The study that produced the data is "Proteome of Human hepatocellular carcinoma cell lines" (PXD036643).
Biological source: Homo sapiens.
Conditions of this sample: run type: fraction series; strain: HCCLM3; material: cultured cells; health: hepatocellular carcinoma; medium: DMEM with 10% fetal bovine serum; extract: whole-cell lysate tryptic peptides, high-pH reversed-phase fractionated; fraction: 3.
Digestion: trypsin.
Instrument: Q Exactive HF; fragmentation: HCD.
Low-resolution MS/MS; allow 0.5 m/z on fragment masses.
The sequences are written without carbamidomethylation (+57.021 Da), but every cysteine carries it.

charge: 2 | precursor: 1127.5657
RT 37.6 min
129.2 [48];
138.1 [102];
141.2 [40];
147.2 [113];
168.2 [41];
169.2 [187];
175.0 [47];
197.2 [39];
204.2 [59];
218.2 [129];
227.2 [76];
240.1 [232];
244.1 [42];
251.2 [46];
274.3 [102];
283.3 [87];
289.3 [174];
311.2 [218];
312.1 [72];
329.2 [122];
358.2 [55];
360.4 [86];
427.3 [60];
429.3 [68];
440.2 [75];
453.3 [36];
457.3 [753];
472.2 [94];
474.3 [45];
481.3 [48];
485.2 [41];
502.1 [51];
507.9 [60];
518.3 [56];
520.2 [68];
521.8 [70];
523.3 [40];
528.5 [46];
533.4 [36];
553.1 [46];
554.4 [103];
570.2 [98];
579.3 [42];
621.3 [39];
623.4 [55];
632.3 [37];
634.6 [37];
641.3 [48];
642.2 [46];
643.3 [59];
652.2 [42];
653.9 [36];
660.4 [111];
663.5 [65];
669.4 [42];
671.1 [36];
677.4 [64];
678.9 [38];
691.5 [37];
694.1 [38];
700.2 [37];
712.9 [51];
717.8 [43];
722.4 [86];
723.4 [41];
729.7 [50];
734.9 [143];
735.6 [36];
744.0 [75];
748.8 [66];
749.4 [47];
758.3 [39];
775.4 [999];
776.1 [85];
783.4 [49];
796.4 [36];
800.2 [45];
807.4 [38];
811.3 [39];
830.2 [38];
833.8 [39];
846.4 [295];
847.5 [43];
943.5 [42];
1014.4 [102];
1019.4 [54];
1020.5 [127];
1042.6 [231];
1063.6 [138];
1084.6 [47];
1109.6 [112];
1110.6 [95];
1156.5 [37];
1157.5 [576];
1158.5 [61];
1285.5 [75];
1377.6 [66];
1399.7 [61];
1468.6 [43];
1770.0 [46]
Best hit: SREESADAPVDQNSVVIPAAAK
Confidence: 99%
Chemical formula: C94H156N28O36; Calculated mass: 2253.1237 Da; Precursor error: -3.0 ppm; Explained intensity: 49%; Cleavages seen: 16 of 21; Source protein: A-kinase anchor protein 13 (AKAP13, Q12802); Position in protein: 573-594; Residues the ladder does not order: S1-R2, S5-A6, S14-V15, V16-I17
Fragment assignments:
| m/z | ion |
|---|---|
| 147.2 | y1 |
| 218.2 | y2 |
| 289.3 | y3 |
| 360.4 | y4 |
| 457.3 | y5 |
| 669.4 | y7 |
| 244.1 | b2 |
| 502.1 | b4 |
| 660.4 | b6 |
| 775.4 | b7 |
| 846.4 | b8 |
| 943.5 | b9 |
| 1042.6 | b10 |
| 1157.5 | b11 |
| 1285.5 | b12 |
| 1399.7 | b13 |
| 129.2 | y1-18 |
| 440.2 | y5-17 |
| 227.2 | b2-17 |
| 485.2 | b4-17 |
| 643.3 | b6-17 |
| 758.3 | b7-17 |
| 734.9 | b14-18^2 |
| 474.3 | a4 |
| 632.3 | a6 |
| 1014.4 | a10 |
| 847.5 | b8 13C |
| 1158.5 | b11 13C |